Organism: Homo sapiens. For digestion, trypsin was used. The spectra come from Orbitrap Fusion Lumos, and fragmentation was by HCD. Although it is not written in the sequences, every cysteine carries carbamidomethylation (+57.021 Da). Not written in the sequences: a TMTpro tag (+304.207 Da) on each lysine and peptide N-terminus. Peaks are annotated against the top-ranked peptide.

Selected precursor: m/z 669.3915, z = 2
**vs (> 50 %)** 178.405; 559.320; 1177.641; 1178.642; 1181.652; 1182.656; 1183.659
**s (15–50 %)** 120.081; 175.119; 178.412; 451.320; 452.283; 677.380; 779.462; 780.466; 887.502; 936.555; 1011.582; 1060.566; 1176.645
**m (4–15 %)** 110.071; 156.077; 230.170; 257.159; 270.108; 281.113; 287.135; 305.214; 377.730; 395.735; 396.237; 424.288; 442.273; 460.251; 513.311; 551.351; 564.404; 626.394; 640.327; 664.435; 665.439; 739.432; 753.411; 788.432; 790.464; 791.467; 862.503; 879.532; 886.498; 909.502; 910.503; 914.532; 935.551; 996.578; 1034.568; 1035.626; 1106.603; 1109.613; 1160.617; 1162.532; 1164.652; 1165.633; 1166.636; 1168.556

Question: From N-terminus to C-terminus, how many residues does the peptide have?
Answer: It has 9 residues.

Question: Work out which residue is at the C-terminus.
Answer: Arginine (R)

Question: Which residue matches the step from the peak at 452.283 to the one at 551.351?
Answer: The match is valine (V): gap 99.068, residue mass 99.068.

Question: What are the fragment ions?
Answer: y1 +R = 175.119, y4 +GVE = 460.251, y5 +V = 559.320, y8 +VID = 886.498, b1 +F = 452.283, b2 +V = 551.351, b3 +I = 664.435, b4 +D = 779.462, b6 +VG = 935.551, y2-NH3 = 287.135, a1 = 424.288, F immonium = 120.081, tag ion = 305.214

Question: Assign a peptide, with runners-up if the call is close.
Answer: FVIDVGVER
Estimated confidence: 99%

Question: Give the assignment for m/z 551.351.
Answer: m/z: 551.351 | Ion: b2 | Description: the first 2 residues (FV), charge 1+